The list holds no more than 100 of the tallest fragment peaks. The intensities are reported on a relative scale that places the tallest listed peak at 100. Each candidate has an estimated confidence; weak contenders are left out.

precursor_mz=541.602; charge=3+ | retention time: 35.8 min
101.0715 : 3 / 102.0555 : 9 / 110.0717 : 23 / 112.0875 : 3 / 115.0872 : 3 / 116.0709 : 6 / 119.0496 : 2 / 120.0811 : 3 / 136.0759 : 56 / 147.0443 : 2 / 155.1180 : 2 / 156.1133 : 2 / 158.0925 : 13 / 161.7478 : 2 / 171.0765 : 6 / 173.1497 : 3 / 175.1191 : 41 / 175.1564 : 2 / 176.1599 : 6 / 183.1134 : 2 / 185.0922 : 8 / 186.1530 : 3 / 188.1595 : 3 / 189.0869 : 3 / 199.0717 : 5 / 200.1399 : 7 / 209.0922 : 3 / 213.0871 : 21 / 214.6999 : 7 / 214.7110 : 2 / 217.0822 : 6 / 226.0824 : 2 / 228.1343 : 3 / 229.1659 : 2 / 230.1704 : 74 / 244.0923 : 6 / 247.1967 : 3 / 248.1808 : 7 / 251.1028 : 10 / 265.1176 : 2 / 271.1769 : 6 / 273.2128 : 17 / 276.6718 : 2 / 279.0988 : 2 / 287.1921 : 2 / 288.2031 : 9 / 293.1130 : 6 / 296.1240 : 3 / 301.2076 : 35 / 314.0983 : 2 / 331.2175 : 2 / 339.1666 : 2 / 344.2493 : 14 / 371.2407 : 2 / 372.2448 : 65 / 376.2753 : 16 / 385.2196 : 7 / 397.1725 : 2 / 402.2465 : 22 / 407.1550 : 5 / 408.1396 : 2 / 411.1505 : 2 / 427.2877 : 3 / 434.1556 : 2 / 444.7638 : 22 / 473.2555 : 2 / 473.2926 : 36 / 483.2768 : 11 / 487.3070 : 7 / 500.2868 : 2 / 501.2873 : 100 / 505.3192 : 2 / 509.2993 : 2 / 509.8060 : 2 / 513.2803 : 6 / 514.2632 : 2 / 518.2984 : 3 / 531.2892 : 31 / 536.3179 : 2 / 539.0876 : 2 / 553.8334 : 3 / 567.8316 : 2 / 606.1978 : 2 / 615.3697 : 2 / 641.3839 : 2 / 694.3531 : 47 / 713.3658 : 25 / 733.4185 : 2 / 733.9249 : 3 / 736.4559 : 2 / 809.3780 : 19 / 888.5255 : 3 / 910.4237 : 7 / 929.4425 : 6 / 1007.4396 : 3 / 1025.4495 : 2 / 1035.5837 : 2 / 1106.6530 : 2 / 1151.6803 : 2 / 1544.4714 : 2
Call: [TMT6plex]-AAEPDTDYENLR
Conf.: 99%
Share of listed intensity explained: 78%
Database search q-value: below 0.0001
Protein match: Ryanodine receptor 1 (Ryr1, E9PZQ0)
Order not fixed by the main ion series: none
Ions assigned:
  175.1191 y1 +R
  288.2031 y2 +L
  402.2465 y3 +N
  531.2892 y4 +E
  694.3531 y5 +Y
  809.3780 y6 +D
  910.4237 y7 +T
  1025.4495 y8 +D
  301.2076 b1 +[TMT6plex]-A
  372.2448 b2 +A
  501.2873 b3 +E
  713.3658 b5 +PD
  929.4425 b7 +TD
  158.0925 y1-17
  271.1769 y2-17
  385.2196 y3-17
  513.2803 y4-18
  514.2632 y4-17
  339.1666 y5-17^2
  1007.4396 y8-18
  483.2768 b3-18
  273.2128 a1
  344.2493 a2
  473.2926 a3
  185.0922 PD-28 internal
  189.0869 DT-28 internal
  199.0717 DT-18 internal
  200.1399 NL-28 internal
  213.0871 PD internal
  217.0822 DT internal
  226.0824 EN-18 internal
  228.1343 NL internal
  244.0923 EN internal
  251.1028 DY-28 internal
  265.1176 YE-28 internal
  279.0988 DY internal
  293.1130 YE internal
  407.1550 YEN internal
  408.1396 DYE internal
  102.0555 immonium E
  112.0875 immonium R-17
  136.0759 immonium Y
  230.1704 tag ion

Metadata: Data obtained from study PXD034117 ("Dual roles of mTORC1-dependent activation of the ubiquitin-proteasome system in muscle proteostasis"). This one is from Mus musculus. Recorded for this sample: material: skeletal muscle. Cleavage enzyme: trypsin. Measured on Q Exactive HF.